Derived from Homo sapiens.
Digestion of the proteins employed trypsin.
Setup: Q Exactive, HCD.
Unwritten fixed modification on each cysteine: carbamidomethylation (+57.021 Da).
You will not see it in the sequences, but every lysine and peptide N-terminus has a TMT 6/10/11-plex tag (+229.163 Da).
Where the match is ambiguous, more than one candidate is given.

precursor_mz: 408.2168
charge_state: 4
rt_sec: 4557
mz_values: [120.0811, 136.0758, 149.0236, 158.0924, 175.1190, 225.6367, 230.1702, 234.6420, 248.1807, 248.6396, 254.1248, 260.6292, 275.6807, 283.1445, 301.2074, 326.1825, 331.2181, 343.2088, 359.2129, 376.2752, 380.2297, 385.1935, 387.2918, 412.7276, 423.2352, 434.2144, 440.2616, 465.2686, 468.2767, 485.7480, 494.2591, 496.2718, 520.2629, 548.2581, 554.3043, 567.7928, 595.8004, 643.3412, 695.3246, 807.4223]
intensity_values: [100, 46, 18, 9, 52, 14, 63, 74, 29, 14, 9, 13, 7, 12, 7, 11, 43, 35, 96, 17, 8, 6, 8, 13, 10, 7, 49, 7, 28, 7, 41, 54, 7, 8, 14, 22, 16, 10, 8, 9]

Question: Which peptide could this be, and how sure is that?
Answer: EHFYNRNPPAR
Certainty: 99%

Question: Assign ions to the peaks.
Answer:
ion	m/z
Imm-F	120.08
Imm-Y	136.08
y1-NH3	158.09
y1	175.12
cleaved tag	230.17
b2++	248.64
y3-NH3	326.18
a1	331.22
y3	343.21
b1	359.21
internal-NRN	385.19
y7++	412.73
y4-NH3	423.24
internal-YNR	434.21
y4	440.26
a2	468.28
y8-NH3++	485.75
y8++	494.26
b2	496.27
internal-YNRN	548.26
y5	554.30
y9++	567.79
b7++	595.80
b3	643.34
y7-NH3	807.42

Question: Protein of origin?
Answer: Polypeptide N-acetylgalactosaminyltransferase 4 (GALNT4, Q8N4A0), residues 392 to 402.

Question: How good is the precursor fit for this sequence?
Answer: +0.4 ppm, based on a calculated m/z of 408.2166.